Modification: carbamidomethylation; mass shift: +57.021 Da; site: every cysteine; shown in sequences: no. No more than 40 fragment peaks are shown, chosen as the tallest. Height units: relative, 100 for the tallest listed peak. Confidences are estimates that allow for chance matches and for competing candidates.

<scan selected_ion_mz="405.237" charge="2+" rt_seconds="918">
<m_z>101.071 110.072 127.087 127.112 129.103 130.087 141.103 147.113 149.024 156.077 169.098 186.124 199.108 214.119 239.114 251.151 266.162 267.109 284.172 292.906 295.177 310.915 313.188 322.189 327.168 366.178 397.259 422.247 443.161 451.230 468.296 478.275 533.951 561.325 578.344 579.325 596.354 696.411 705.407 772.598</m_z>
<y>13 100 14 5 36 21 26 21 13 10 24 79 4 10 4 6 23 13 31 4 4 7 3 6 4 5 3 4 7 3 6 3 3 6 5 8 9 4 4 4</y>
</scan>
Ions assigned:
101.071 immonium Q
110.072 immonium H
129.103 y1-H2O+
130.087 y1-NH3+
147.113 y1+
186.124 a2+
214.119 b2+
251.151 int LH
266.162 y2-H2O+
284.172 y2+
313.188 int QAL
322.189 int ALH
397.259 y3+
468.296 y4+
579.325 y5-NH3+
596.354 y5+
Matches:
1. NVQALHK (0.99)
Theoretical neutral mass: 808.4555 Da
Explained intensity: 68%
Bond coverage: 5 of 6
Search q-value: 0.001
Protein match: Tetratricopeptide repeat protein (HMPREF9195_00685, A0AA87NRW8)
Residues: 683-689
Neutral mass: 808.459 Da
Residues the ladder does not order: N1-V2

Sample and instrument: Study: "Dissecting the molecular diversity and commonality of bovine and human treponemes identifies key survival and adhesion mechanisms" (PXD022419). Experimental condition: organism: Treponema sp. T19; material: cell pellet. The digest was prepared with trypsin. MS instrument: Q Exactive.